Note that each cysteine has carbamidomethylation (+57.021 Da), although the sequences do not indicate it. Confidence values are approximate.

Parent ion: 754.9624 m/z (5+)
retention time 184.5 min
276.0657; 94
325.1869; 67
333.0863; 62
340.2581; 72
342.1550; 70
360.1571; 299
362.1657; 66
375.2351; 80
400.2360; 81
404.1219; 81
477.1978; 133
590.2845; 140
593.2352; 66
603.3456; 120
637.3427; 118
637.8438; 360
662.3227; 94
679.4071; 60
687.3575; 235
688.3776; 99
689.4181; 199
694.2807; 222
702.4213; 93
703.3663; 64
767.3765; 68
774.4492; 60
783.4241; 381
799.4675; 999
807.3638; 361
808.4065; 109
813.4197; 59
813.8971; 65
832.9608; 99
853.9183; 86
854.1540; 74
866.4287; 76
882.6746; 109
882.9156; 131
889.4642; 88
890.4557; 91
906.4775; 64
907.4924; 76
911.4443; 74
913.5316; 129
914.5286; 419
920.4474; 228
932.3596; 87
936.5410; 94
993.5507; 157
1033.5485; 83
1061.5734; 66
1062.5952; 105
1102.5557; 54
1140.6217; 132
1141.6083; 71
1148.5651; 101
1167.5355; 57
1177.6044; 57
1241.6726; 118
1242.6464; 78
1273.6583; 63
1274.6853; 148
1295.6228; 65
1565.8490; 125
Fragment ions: y7 799.4675; y14^2 783.4241; b3 360.1571; y9 993.5507; y10 1140.6217; y14 1565.8490; y5 603.3456; y11 1241.6726; y15^2 832.9608; y8 936.5410; y6 702.4213; int. DCGA 404.1219; y7^2 400.2360; y3 375.2351; y24^3 911.4443; b3-18 342.1550; int. PNI 325.1869; y16^2 906.4775; int. DCG 333.0863
Suggested sequence: MLDCGADYLHLDVM[Oxidation]DGHFVPNITFGHPVVESLR
Reliability: 0.85
Molecular formula: C167H252N44O50S3 | Bond coverage: 13 of 32 | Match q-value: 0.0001 | Protein: ribulose-phosphate 3-epimerase (RPE, H0ZMA5) | Position in protein: 78-110 | Organism: Taeniopygia guttata

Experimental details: The sample derives from Taeniopygia guttata. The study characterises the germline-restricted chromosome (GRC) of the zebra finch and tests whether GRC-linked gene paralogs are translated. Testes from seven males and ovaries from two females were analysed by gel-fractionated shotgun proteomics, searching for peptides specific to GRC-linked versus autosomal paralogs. Sample conditions: run type: fraction series; extract: RIPA buffer protein extract, SDS-PAGE in-gel tryptic digest. Proteolysis was carried out with trypsin. Spectra from Q Exactive, fragmentation method HCD.